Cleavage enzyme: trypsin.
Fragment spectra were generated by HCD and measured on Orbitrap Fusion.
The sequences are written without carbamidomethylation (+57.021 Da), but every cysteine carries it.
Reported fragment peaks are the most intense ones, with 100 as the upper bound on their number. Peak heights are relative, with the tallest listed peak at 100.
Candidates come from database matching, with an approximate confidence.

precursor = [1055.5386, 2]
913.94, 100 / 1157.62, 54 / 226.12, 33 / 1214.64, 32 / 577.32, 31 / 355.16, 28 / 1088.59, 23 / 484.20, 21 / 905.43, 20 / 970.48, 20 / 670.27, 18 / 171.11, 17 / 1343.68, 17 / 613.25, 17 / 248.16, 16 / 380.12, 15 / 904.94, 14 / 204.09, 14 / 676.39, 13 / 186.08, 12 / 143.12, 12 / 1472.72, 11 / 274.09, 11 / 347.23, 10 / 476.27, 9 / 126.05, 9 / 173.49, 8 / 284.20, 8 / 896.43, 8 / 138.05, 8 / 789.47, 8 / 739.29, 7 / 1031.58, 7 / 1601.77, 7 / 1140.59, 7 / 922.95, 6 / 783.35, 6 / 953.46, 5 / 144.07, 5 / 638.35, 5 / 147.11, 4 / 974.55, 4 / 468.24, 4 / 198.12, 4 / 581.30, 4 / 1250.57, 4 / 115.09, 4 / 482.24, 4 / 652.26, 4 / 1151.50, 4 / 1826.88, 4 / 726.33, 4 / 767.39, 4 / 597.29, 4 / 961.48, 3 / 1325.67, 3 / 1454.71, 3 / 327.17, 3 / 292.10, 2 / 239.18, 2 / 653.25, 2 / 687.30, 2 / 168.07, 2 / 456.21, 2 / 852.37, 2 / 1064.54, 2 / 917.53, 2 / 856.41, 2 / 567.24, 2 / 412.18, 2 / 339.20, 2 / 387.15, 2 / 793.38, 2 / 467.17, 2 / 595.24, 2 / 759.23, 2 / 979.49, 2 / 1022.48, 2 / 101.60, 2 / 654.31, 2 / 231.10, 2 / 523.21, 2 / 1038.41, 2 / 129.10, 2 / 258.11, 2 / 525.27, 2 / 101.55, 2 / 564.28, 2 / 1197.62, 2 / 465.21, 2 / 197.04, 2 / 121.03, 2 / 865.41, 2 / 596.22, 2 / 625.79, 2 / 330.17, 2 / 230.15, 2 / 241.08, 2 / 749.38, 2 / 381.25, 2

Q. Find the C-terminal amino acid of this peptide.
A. K, that is, lysine.

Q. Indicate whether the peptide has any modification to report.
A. Yes - dehydration on S10.

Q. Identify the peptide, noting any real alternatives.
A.
* AVLPQEEEGS(-h2o)GGGQLVTEVTK, 0.90

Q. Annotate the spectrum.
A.
| m/z | ion |
|---|---|
| 147.11 | y1 |
| 248.16 | y2 |
| 347.23 | y3 |
| 476.27 | y4 |
| 577.32 | y5 |
| 676.39 | y6 |
| 789.47 | y7 |
| 917.53 | y8 |
| 974.55 | y9 |
| 1031.58 | y10 |
| 1088.59 | y11 |
| 1157.62 | y12 |
| 1214.64 | y13 |
| 1343.68 | y14 |
| 1472.72 | y15 |
| 1601.77 | y16 |
| 865.41 | y17^2 |
| 1826.88 | y18 |
| 913.94 | y18^2 |
| 970.48 | y19^2 |
| 171.11 | b2 |
| 284.20 | b3 |
| 381.25 | b4 |
| 638.35 | b6 |
| 767.39 | b7 |
| 896.43 | b8 |
| 953.46 | b9 |
| 1022.48 | b10 |
| 129.10 | y1-H2O |
| 230.15 | y2-H2O |
| 1140.59 | y12-NH3 |
| 1325.67 | y14-H2O |
| 1454.71 | y15-H2O |
| 856.41 | y17-H2O^2 |
| 904.94 | y18-H2O^2 |
| 905.43 | y18-NH3^2 |
| 961.48 | y19-H2O^2 |
| 749.38 | b7-H2O |
| 143.12 | a2 |
| 198.12 | int. PQ-CO |
| 226.12 | int. PQ |
| 231.10 | int. TE |
| 258.11 | int. QE |
| 330.17 | int. VTE |
| 339.20 | int. LPQ |
| 355.16 | int. PQE |
| 387.15 | int. QEE |
| 468.24 | int. LPQE |
| 484.20 | int. PQEE |
| 613.25 | int. PQEEE |
| 670.27 | int. PQEEEG |

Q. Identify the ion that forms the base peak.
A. The peak at m/z 913.94 belongs to y18^2, i.e. the last 18 residues (PQEEEGSGGGQLVTEVTK), charge 2+.

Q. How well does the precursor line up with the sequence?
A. The theoretical value, m/z 1055.5368, yields a relative error of +1.7 ppm.

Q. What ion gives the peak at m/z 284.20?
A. Peak at m/z 284.20, assigned b3: the first 3 residues (AVL), charge 1+.